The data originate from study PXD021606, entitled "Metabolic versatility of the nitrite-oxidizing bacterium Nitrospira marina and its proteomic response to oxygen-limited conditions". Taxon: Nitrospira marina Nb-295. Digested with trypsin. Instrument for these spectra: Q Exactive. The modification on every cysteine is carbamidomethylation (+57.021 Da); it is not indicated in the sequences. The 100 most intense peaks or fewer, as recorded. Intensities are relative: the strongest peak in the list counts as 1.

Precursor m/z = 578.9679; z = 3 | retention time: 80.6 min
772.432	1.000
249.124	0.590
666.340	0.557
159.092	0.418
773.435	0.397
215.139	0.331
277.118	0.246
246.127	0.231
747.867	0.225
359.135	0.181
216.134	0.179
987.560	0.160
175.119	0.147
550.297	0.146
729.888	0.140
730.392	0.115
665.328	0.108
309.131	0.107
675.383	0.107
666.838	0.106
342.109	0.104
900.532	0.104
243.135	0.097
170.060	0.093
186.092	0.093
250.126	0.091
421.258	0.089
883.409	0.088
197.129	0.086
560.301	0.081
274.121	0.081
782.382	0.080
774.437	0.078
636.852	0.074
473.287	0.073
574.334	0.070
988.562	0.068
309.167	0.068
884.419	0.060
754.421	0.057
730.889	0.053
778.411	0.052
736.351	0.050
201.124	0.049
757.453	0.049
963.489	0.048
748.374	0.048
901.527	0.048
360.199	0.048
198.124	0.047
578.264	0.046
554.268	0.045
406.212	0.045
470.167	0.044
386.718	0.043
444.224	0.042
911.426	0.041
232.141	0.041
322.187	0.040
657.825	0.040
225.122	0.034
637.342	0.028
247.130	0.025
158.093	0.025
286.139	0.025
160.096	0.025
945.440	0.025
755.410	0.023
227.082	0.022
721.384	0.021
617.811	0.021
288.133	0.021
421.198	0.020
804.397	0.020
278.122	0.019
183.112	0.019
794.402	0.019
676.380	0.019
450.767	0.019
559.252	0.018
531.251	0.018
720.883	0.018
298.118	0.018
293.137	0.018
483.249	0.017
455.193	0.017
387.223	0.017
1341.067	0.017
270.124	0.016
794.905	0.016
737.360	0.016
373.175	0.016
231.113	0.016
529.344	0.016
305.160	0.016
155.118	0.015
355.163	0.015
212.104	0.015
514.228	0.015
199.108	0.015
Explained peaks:
158.093	y1-17
159.092	immonium W
160.096	immonium W 13C
175.119	y1
183.112	int LS-18
197.129	int TL-18
198.124	int SK-18
199.108	int PT
201.124	int LS
215.139	int TL
216.134	int SK
232.141	y2
249.124	a2
250.126	a2 13C
277.118	b2
278.122	b2 13C
286.139	int GDL
359.135	int WGD
360.199	y3
373.175	int GDLS
386.718	y7^2+
387.223	y7^2+ 13C
450.767	y8^2+
473.287	y4
574.334	y5
636.852	y12^2+
675.383	y6
676.380	y6 13C
720.883	y13-18^2+
721.384	y13-17^2+
729.888	y13^2+
730.392	y13^2+ 13C
730.889	y13^2+ 13C2
754.421	y7-18
755.410	y7-17
772.432	y7
773.435	y7 13C
774.437	y7 13C2
794.402	y14^2+
794.905	y14^2+ 13C
900.532	y8
945.440	b8-18
987.560	y9
988.562	y9 13C
Best match: FEWGDLSKPTTLQGR
Match probability: 99%
Could also be: n/a
Mods: none | Monoisotopic mass: 1733.8737 Da | Precursor error: +4.7 ppm | Bond coverage: 12 of 14 | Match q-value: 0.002 | Residues the ladder does not order: G4-L6